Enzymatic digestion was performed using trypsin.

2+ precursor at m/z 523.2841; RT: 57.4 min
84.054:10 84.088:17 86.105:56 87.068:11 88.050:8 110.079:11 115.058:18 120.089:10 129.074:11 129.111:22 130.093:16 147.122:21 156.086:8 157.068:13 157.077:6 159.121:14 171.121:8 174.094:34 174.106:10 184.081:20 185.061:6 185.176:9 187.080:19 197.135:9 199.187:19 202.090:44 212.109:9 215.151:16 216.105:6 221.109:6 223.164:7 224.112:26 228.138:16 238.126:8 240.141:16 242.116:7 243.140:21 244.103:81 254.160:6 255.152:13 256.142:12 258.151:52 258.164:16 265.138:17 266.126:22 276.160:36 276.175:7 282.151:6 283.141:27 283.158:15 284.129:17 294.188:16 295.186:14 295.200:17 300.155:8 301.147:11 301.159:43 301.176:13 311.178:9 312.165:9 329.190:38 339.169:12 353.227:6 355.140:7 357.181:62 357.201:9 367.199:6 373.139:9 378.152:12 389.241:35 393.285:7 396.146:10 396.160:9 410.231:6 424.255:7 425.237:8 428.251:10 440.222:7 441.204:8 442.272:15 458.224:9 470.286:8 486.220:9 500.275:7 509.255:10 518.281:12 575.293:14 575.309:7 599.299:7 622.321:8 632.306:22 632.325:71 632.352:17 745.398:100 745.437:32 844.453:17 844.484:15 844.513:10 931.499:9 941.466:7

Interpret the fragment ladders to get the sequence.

Precursor m/z = 523.2841, charge = 2+, neutral mass = 1044.554 Da.

For the y series, read from the C-terminus and start from water plus a proton (19.018):
y2 276.160: +257.142 = maybe E + K, or R + T; order not shown
y3 389.241: +113.081 = L/I
y4 518.281: +129.040 = E
y5 575.309: +57.028 = G
y6 632.325: +57.016 = G
y7 745.398: +113.073 = L/I
y8 844.484: +99.086 = V
y9 931.499: +87.015 = S
From the last y ion to the intact peptide (MH+): 114.06 = N

These steps get as far as NSVLGGEL[257.142 Da], leaving the gaps open. Read L as L or I.

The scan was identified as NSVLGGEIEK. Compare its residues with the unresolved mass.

EK weighs 257.138, for the gap of 257.142.
Total: 1044.545 Da calculated, 1044.554 Da from the precursor.

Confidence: very high
Explained peaks:
- y7, 745.398
- y6, 632.325
- y2, 276.160
- y3, 389.241
- b3-H2O, 283.141
- b3-NH3, 284.129
- y8, 844.484
- y4, 518.281
- b3, 301.147
- y9, 931.499
- GEI internal, 300.155
- y5, 575.309
- y4-H2O, 500.275